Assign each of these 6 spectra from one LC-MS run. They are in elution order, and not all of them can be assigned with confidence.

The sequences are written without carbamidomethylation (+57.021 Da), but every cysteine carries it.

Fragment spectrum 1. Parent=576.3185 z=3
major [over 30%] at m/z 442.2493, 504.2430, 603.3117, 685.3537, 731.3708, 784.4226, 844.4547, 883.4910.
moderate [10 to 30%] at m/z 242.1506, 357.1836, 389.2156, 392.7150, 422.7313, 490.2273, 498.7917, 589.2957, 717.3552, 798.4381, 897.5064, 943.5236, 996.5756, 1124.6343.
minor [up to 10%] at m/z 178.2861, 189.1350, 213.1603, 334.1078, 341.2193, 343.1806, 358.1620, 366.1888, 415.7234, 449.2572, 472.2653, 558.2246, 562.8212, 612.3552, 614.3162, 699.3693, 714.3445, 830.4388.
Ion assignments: {"389.2156": "y3", "504.2430": "y4", "603.3117": "y5", "731.3708": "y6", "366.1888": "y6^2+", "844.4547": "y7", "422.7313": "y7^2+", "943.5236": "y8", "472.2653": "y8^2+", "614.3162": "b6", "685.3537": "b7", "343.1806": "b7^2+", "784.4226": "b8", "392.7150": "b8^2+", "883.4910": "b9", "442.2493": "b9^2+", "996.5756": "b10", "498.7917": "b10^2+", "1124.6343": "b11", "562.8212": "b11^2+", "612.3552": "b12^2+", "714.3445": "y6-NH3", "357.1836": "y6-H2O^2+", "213.1603": "int. VL", "242.1506": "int. LQ", "341.2193": "int. VLQ", "358.1620": "int. DEI"}
Peptide: KGDEIAAVVLQVDAE[Methyl]R
Estimated probability: 60%
Not ruled out: KGDEIAAVVLQVDAER[Methyl], probability 25%
Protein match: Small ribosomal subunit protein bS1 (rpsA, P0AG69)

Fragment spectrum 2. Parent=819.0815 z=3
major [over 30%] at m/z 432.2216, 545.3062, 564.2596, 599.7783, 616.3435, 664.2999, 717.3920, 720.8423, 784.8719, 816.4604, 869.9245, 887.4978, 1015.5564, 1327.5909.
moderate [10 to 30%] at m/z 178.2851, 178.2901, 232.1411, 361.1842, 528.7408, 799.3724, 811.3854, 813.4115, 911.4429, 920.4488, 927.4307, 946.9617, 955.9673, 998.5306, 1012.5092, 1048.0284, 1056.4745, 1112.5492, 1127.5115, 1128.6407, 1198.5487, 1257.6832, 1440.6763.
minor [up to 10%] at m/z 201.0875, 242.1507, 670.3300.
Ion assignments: {"232.1411": "y2", "361.1842": "y3", "432.2216": "y4", "545.3062": "y5", "616.3435": "y6", "717.3920": "y7", "816.4604": "y8", "887.4978": "y9", "1015.5564": "y10", "1128.6407": "y11", "1257.6832": "y12", "670.3300": "b5", "799.3724": "b6", "927.4307": "b7", "1056.4745": "b8", "528.7408": "b8^2+", "1127.5115": "b9", "564.2596": "b9^2+", "1198.5487": "b10", "599.7783": "b10^2+", "1327.5909": "b11", "664.2999": "b11^2+", "1440.6763": "b12", "720.8423": "b12^2+", "784.8719": "b13^2+", "869.9245": "b15^2+", "920.4488": "b16^2+", "955.9673": "b17^2+", "1012.5092": "b18^2+", "1048.0284": "b19^2+", "1112.5492": "b20^2+", "998.5306": "y10-NH3", "811.3854": "b14-H2O^2+", "911.4429": "b16-H2O^2+", "946.9617": "b17-H2O^2+", "813.4115": "parent-NH3^3+", "201.0875": "int. EA", "242.1507": "int. LQ"}
Peptide: RQEQQEQEAAELQAVTAIAEGR
Estimated probability: 99%
Modifications: none
Elemental formula: C100H167N33O39
Protein match: DNA-directed RNA polymerase subunit omega (rpoZ, P0A802)

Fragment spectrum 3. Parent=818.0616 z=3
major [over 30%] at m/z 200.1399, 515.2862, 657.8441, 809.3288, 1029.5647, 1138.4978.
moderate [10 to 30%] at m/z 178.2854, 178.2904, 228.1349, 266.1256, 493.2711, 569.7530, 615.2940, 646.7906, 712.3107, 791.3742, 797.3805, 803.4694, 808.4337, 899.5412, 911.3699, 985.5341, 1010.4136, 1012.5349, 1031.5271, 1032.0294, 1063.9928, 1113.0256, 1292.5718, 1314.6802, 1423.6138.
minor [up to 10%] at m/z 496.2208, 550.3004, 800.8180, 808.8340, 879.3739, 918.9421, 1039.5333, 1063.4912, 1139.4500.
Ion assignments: {"803.4694": "y7", "1029.5647": "y9", "515.2862": "y9^2+", "1314.6802": "y12", "657.8441": "y12^2+", "1063.4912": "y19^2+", "1113.0256": "y20^2+", "228.1349": "b2", "1138.4978": "b10", "569.7530": "b10^2+", "1292.5718": "b12", "646.7906": "b12^2+", "1423.6138": "b13", "712.3107": "b13^2+", "1012.5349": "y9-NH3", "496.2208": "b9-H2O^2+", "200.1399": "a2", "266.1256": "int. HQ", "1063.9928": "y19^2+ 13C"}
Peptide: NIVDGNHQMEPGMPESFN[Ammonia-loss]VLLK
Estimated probability: 35%
Not ruled out: none of these, probability 65%

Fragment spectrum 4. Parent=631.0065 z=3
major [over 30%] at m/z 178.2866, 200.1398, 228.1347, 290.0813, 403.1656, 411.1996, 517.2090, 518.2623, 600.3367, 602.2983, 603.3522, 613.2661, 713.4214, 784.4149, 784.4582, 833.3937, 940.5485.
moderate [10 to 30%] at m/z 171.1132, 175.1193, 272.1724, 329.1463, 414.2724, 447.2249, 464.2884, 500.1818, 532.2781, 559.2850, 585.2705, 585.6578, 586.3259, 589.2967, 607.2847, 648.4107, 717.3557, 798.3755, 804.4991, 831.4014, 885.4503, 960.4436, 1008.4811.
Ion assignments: {"414.2724": "y4", "600.3367": "y6", "713.4214": "y7", "784.4582": "y8", "940.5485": "y10", "329.1463": "b3", "589.2967": "b5", "717.3557": "b6", "1008.4811": "b9", "228.1347": "int. GVA", "532.2781": "int. E[Methyl]FLQ"}
Peptide: NAE[Methyl]FLQAYGVAIADGPLK
Estimated probability: 85%
Not ruled out: none of these, probability 15%
Modifications: methylation on E3
Elemental formula: C87H135N21O26
Protein match: Thiol peroxidase (tpx, P0A864)

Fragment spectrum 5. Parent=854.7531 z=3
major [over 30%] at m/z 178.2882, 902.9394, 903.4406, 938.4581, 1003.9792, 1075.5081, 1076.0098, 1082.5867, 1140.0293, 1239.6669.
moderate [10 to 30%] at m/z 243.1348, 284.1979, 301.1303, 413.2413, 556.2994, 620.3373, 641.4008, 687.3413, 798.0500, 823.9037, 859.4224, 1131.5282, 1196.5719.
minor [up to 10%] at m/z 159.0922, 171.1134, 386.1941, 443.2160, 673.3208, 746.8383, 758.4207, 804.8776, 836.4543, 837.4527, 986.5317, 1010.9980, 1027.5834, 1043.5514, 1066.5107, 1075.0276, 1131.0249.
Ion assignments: {"673.3208": "y5", "1239.6669": "y10", "620.3373": "y10^2+", "823.9037": "y13^2+", "859.4224": "y14^2+", "902.9394": "y15^2+", "938.4581": "y16^2+", "1003.9792": "y17^2+", "1075.5081": "y18^2+", "1140.0293": "y19^2+", "1196.5719": "y20^2+", "798.0500": "y20^3+", "171.1134": "b2", "284.1979": "b3", "413.2413": "b4", "556.2994": "b5", "687.3413": "b6", "1066.5107": "y18-H2O^2+", "1131.0249": "y19-H2O^2+", "243.1348": "int. IE", "386.1941": "int. IEE[Methyl]", "903.4406": "y15^2+ 13C", "1076.0098": "y18^2+ 13C", "1131.5282": "y19-H2O^2+ 13C"}
Peptide: GLIEE[Methyl]MASAYEDPKEVIEFYSK
Estimated probability: 40%
Not ruled out: none of these, probability 60%

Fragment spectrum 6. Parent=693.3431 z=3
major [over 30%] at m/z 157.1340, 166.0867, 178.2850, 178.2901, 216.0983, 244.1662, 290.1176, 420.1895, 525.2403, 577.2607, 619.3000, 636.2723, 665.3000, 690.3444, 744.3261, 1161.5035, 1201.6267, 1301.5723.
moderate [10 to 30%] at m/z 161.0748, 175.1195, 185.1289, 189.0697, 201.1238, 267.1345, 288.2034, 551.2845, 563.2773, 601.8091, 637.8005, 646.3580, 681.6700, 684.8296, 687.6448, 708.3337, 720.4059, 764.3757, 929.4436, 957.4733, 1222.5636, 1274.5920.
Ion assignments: {"166.0867": "y1", "267.1345": "y2", "551.2845": "y5", "189.0697": "b2", "290.1176": "b3", "744.3261": "b7", "1301.5723": "b13", "420.1895": "y4-H2O", "646.3580": "y6-H2O", "161.0748": "a2"}
Peptide: GMTPEEVEATGAQIILGNTF
Estimated probability: 90%
Modifications: none
Elemental formula: C90H144N22O32S
Protein match: Queuine tRNA-ribosyltransferase (tgt, P0A849)

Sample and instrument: The origin of the sample is Escherichia coli. The proteins underwent trypsin digestion. Acquisition details: instrument Orbitrap Fusion Lumos, fragmentation HCD.